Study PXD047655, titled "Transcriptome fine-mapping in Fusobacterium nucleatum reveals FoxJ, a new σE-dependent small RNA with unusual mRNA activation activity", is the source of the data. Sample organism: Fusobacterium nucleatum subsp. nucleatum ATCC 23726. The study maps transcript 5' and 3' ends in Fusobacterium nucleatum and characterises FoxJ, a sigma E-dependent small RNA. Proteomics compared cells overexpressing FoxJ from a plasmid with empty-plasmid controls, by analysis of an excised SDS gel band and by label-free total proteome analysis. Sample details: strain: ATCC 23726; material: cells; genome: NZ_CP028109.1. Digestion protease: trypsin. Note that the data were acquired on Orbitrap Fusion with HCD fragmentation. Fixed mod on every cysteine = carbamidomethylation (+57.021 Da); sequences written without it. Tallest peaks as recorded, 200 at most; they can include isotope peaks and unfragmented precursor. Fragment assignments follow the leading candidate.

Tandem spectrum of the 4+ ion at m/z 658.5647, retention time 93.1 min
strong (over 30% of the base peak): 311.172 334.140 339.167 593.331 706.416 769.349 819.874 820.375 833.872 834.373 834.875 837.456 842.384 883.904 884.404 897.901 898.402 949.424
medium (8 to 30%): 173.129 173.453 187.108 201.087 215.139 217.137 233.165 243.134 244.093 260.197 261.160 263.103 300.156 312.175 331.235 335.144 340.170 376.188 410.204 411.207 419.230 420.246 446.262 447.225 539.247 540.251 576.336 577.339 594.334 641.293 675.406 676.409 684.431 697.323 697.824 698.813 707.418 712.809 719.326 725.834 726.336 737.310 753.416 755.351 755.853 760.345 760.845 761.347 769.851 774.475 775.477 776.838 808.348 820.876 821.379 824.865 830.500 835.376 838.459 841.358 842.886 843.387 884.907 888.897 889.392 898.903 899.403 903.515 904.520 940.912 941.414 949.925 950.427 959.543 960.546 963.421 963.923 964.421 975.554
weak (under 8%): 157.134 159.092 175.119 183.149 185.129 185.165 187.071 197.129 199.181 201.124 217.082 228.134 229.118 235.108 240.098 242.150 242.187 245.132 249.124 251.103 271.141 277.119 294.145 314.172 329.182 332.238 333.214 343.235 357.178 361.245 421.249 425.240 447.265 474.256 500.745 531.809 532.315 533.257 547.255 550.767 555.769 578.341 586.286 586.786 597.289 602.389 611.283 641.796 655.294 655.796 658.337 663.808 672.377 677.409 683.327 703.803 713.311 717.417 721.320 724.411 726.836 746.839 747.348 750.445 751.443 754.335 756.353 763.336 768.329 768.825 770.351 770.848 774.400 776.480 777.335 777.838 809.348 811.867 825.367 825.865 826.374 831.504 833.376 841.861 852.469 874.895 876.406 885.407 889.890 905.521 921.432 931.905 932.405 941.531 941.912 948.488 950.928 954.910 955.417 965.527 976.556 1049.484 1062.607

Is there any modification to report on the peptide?
Negative.

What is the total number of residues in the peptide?
Peptide length = 22 residues.

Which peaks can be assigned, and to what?
215.139 -> a2, 242.187 -> y2-H2O, 243.134 -> b2, 260.197 -> y2, 300.156 -> int. DAL, 331.235 -> y3, 332.238 -> y3 isotope, 334.140 -> int. FDA, 335.144 -> int. FDA isotope, 376.188 -> int. IFD, 419.230 -> y7 2+, 446.262 -> y4, 447.225 -> int. IFDA, 447.265 -> y4 isotope, 474.256 -> y8-H2O 2+, 500.745 -> b8 2+, 593.331 -> y5, 594.334 -> y5 isotope, 697.323 -> b11 2+, 697.824 -> b11 2+ isotope, 706.416 -> y6, 707.418 -> y6 isotope, 725.834 -> b12 2+, 726.336 -> b12 2+ isotope, 726.836 -> b12 2+ 2nd isotope, 760.345 -> b13-H2O 2+, 760.845 -> b13-H2O 2+ isotope, 761.347 -> b13-H2O 2+ 2nd isotope, 769.349 -> b13 2+, 769.851 -> b13 2+ isotope, 770.351 -> b13 2+ 2nd isotope, 770.848 -> b13 2+ 3rd isotope, 824.865 -> b14-H2O 2+, 825.367 -> b14-H2O 2+ isotope, 825.865 -> b14-H2O 2+ 2nd isotope, 826.374 -> b14-H2O 2+ 3rd isotope, 833.872 -> b14 2+, 834.373 -> b14 2+ isotope, 834.875 -> b14 2+ 2nd isotope, 835.376 -> b14 2+ 3rd isotope, 837.456 -> y7, 838.459 -> y7 isotope, 888.897 -> b15-H2O 2+, 889.392 -> b15-H2O 2+ isotope, 889.890 -> b15-H2O 2+ 2nd isotope, 897.901 -> b15 2+, 898.402 -> b15 2+ isotope, 898.903 -> b15 2+ 2nd isotope, 899.403 -> b15 2+ 3rd isotope, 948.488 -> y8-NH3, 954.910 -> b16-NH3 2+, 955.417 -> b16-NH3 2+ isotope, 963.421 -> b16 2+, 963.923 -> b16 2+ isotope, 964.421 -> b16 2+ 2nd isotope

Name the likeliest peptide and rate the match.
IEDTDRNRYTEGSEQMIFDALK
Assignment confidence: high
Could also be: none found

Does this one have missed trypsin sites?
The peptide has 2, after R6 and R8.